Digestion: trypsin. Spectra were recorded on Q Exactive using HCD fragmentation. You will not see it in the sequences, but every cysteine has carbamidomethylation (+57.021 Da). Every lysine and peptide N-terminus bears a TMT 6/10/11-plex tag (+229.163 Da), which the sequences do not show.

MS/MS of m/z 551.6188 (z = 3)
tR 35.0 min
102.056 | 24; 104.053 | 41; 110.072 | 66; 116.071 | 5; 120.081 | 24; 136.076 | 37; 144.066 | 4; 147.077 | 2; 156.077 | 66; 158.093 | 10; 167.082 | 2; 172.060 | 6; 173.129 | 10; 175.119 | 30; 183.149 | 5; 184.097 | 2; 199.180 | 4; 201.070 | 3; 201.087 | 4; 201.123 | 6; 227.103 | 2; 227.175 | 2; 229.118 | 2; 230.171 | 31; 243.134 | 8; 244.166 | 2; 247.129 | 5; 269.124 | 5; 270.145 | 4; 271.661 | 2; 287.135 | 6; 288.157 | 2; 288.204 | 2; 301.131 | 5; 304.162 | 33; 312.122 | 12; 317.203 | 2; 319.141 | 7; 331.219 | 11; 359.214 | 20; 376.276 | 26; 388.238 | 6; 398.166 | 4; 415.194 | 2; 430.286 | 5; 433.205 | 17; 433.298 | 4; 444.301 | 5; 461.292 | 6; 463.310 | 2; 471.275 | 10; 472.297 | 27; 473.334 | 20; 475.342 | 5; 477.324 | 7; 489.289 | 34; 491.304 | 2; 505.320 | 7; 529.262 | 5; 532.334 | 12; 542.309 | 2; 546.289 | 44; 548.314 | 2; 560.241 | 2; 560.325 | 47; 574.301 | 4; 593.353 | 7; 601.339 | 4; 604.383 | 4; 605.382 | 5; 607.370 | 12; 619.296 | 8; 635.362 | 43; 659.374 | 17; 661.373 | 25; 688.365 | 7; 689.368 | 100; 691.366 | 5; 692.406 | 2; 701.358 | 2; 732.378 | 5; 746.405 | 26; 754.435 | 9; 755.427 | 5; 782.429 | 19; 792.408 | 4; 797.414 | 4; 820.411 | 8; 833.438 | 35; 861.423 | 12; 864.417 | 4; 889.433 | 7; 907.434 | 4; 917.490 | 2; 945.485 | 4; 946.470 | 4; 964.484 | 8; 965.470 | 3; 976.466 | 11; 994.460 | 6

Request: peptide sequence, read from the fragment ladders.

The precursor ion at m/z 551.6188 carries charge 3+, so its neutral mass is 1651.835 Da.

Reading the y ions from the C-terminus, with water plus a proton (19.018) as the start:
y1 175.119: +156.101 = R
y2 304.162: +129.043 = E
y3 433.205: +129.043 = E
y4 546.289: +113.084 = L/I
y5 659.374: +113.085 = L/I
y6 746.405: +87.031 = S
y7 833.438: +87.033 = S
y8 964.484: +131.046 = M
The gap from the last y ion to the whole peptide (MH+) is 688.36, which corresponds to residues left unassigned

Reading from the N-terminal end, the b series starts at a proton (1.007):
b1 331.219: +330.212 = T with the terminal +229.16
b2 388.238: +57.019 = G
b3 489.289: +101.051 = T
b4 560.325: +71.036 = A
b5 689.368: +129.043 = E
b6 820.411: +131.043 = M
b7 907.434: +87.023 = S

The spectrum is assigned to TGTAEMSSILEER, calculated mass 1651.829 Da. Caveat: nothing in these steps tells L from I.

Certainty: 0.99
Interpreted peaks:
m/z 102.056: imm. E
m/z 104.053: imm. M
m/z 158.093: y1-NH3
m/z 173.129: int SI-CO
m/z 175.119: y1
m/z 199.180: int IL-CO
m/z 201.087: int AE
m/z 201.123: int SI
m/z 227.175: int IL
m/z 230.171: tag ion
m/z 243.134: int LE
m/z 270.145: int SSI-H2O
m/z 287.135: y2-NH3
m/z 288.157: int SSI
m/z 304.162: y2
m/z 331.219: b1
m/z 388.238: b2
m/z 415.194: y3-H2O
m/z 433.205: y3
m/z 461.292: a3
m/z 471.275: b3-H2O
m/z 489.289: b3
m/z 529.262: y4-NH3
m/z 532.334: a4
m/z 542.309: b4-H2O
m/z 546.289: y4
m/z 560.325: b4
m/z 659.374: y5
m/z 661.373: a5
m/z 689.368: b5
m/z 746.405: y6
m/z 792.408: a6
m/z 820.411: b6
m/z 833.438: y7
m/z 889.433: b7-H2O
m/z 907.434: b7
m/z 946.470: y8-H2O
m/z 964.484: y8
m/z 976.466: b8-H2O